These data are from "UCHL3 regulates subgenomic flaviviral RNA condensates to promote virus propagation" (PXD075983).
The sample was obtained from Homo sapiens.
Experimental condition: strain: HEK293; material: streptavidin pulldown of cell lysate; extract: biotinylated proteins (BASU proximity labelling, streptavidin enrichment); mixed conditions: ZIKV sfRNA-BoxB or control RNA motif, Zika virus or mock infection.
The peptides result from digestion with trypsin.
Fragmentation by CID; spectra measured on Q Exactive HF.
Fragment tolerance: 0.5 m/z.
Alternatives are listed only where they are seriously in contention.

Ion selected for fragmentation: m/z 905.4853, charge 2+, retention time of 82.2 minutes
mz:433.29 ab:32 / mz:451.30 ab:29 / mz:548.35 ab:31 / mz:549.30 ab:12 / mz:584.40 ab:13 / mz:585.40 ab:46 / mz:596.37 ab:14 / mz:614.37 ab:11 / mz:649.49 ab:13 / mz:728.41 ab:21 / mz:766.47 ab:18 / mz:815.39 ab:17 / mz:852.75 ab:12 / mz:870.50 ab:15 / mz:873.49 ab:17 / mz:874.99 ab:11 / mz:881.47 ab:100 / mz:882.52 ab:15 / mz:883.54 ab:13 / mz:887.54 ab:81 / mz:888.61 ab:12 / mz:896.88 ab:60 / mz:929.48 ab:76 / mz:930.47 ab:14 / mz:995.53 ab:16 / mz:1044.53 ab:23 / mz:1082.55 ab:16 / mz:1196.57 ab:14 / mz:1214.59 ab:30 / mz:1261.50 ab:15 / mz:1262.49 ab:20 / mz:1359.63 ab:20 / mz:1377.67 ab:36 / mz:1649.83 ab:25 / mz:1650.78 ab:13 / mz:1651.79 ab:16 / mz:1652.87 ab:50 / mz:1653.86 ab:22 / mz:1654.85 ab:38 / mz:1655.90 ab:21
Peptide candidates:
#1 (+304.21)-QYGLDNSGGYK(+304.21), confident, 99%
Formula: C68[13C]14H126N16[15N]4O25; Share of listed intensity explained: 53%; Backbone bonds with an ion: 8 of 10; Protein: Zinc finger-containing ubiquitin peptidase 1 (ZUP1, Q96AP4); Location: 266-276; Taxon: Homo sapiens
Annotation: 451.30 y1, 614.37 y2, 728.41 y4, 815.39 y5, 929.48 y6, 1044.53 y7, 1214.59 y9, 1377.67 y10, 433.29 b1, 596.37 b2, 766.47 b4, 881.47 b5, 995.53 b6, 1082.55 b7, 1196.57 b9, 1359.63 b10, 896.88 parent-H2O 2+, 882.52 b5 iso1, 930.47 y6 iso1